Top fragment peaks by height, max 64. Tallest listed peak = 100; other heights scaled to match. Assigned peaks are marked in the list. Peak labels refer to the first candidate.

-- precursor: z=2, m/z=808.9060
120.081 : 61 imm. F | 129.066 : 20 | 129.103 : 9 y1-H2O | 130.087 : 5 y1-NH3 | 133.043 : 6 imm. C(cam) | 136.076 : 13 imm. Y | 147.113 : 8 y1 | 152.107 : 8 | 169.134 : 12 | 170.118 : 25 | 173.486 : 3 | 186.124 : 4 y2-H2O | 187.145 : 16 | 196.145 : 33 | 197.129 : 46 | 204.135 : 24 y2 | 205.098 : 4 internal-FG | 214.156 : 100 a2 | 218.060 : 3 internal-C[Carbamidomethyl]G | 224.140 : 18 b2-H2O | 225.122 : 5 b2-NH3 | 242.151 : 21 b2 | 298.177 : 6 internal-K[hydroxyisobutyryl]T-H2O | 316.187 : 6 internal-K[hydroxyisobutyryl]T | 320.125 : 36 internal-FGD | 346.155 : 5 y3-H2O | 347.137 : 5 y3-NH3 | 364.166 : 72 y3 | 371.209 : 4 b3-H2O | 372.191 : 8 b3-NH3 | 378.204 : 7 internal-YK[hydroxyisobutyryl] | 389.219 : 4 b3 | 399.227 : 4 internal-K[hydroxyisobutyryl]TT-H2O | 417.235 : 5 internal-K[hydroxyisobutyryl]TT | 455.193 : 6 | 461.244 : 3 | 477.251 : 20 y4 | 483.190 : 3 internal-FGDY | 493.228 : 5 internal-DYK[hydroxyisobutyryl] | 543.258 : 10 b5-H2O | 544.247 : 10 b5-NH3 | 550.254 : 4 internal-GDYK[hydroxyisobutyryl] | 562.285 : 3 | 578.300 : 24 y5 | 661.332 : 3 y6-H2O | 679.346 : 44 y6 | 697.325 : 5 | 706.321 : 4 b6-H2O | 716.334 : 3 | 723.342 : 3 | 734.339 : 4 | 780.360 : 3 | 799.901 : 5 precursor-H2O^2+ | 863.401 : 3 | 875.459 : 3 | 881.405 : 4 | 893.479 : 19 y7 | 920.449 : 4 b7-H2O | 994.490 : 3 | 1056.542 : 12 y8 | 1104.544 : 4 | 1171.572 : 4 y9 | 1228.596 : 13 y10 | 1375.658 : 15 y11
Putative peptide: QIFGDYK[hydroxyisobutyryl]TTIC[Carbamidomethyl]GK
Conf.: very likely, 90%
Mods: hydroxyisobutyrylation on K7 and carbamidomethylation on C11; Formula: C72H113N17O23S; Calculated monoisotopic mass: 1615.7916 Da; Mass error: +3.6 ppm; Backbone bonds with an ion: 11 of 12; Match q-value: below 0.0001; Protein match: Myelin proteolipid protein (Plp1, P60202); Taxon: Mus musculus; Observed mass: 1615.797 Da

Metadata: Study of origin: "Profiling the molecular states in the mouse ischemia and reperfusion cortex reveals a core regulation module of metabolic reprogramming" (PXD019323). The material is from Mus musculus. Digestion was done with trypsin. Fragment spectra were generated by HCD and measured on Q Exactive Plus.